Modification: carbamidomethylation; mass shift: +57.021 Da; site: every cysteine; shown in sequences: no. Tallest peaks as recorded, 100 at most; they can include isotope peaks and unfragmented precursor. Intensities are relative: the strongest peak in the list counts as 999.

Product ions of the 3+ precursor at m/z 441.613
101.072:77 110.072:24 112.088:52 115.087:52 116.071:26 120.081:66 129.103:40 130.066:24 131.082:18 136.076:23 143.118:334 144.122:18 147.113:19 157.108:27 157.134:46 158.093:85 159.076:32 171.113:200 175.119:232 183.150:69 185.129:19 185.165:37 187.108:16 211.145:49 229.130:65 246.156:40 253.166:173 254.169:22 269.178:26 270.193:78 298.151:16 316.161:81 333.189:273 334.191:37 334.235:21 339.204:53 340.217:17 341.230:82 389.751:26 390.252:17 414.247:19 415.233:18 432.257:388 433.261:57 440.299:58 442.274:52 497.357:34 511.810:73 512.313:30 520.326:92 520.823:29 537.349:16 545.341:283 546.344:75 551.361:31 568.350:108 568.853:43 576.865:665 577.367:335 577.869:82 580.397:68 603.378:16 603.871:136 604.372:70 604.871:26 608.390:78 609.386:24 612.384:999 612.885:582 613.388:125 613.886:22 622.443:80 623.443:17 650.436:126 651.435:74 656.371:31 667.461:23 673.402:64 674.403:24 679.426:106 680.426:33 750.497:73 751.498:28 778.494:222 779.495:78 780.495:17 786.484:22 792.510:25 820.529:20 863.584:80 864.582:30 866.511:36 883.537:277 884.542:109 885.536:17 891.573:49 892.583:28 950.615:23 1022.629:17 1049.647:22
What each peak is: 175.119 (y1), 246.156 (y2), 333.189 (y3), 432.257 (y4), 545.341 (y5), 673.402 (y6), 786.484 (y7), 883.537 (y8), 520.326 (y9^2), 576.865 (y10^2), 612.384 (y11^2), 171.113 (b2), 537.349 (b5), 269.178 (b5^2), 650.436 (b6), 778.494 (b7), 389.751 (b7^2), 891.573 (b8), 157.108 (y1-18), 158.093 (y1-17), 229.130 (y2-17), 316.161 (y3-17), 414.247 (y4-18), 415.233 (y4-17), 656.371 (y6-17), 866.511 (y8-17), 511.810 (y9-17^2), 568.350 (y10-17^2), 603.378 (y11-18^2), 603.871 (y11-17^2), 143.118 (a2), 622.443 (a6), 750.497 (a7), 863.584 (a8), 131.082 (internal-SA-28), 157.134 (internal-AL-28), 159.076 (internal-SA), 183.150 (internal-PL-28), 185.129 (internal-AL), 187.108 (internal-VS), 211.145 (internal-PL), 270.193 (internal-LR), 339.204 (internal-PLQ), 341.230 (internal-ALR), 101.072 (Imm-Q), 112.088 (Imm-R-17), 144.122 (a2 iso1), 334.191 (y3 iso1), 390.252 (b7^2 iso1), 433.261 (y4 iso1), 512.313 (y9-17^2 iso1), 520.823 (y9^2 iso1), 546.344 (y5 iso1), 568.853 (y10-17^2 iso1), 577.367 (y10^2 iso1), 577.869 (y10^2 iso2), 604.372 (y11-17^2 iso1), 604.871 (y11-17^2 iso2), 612.885 (y11^2 iso1), 613.388 (y11^2 iso2), 613.886 (y11^2 iso3), 623.443 (a6 iso1), 651.435 (b6 iso1), 674.403 (y6 iso1), 751.498 (a7 iso1), 779.495 (b7 iso1), 780.495 (b7 iso2), 864.582 (a8 iso1), 884.542 (y8 iso1), 892.583 (b8 iso1)
Sequence: VALRPLQIVSAR
P(correct): 99%
Modifications: none; Formula: C59H107N19O15; Calculated monoisotopic mass: 1321.8194 Da; Matched intensity: 87%; Bonds covered: 11 of 11; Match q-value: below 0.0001; Source protein: 40S ribosomal protein S7 (FUG_LOCUS323965, A0A2H3G577); Location: 42-53; Neutral mass: 1321.817 Da

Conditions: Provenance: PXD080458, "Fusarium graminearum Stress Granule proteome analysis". In terms of species, the sample is from Fusarium graminearum. Conditions of this sample: extract: stress granule-enriched fraction. Proteolytic enzyme: trypsin. MS/MS acquired on Q Exactive.